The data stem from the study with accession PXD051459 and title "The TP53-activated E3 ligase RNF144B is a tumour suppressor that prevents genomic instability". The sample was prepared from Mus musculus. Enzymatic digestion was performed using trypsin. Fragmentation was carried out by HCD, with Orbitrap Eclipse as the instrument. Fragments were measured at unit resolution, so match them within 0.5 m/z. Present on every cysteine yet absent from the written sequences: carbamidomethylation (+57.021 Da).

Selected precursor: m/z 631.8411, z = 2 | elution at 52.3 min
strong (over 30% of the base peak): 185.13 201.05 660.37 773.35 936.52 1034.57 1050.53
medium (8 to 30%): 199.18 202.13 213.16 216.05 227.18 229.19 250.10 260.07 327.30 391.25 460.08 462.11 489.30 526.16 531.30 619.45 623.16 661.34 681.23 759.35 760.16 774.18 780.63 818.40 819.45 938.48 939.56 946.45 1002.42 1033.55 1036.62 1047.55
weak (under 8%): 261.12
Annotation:
* 531.30 = y5
* 660.37 = y6
* 773.35 = y7
* 936.52 = y8
* 1050.53 = y9
* 213.16 = b2
* 327.30 = b3
* 1033.55 = y9-17
* 185.13 = a2
* 623.16 = precursor-18^2
* 661.34 = y6 M+1
* 774.18 = y7 M+1
Call: VINYLEGEAVR
Est. probability: 99%
Elemental formula: C56H91N15O18; Cleavages seen: 5 of 10; Protein: PMS1 homolog 1, mismatch repair system component (Pms1, Q8K119); Location: 858-868; Taxon: Mus musculus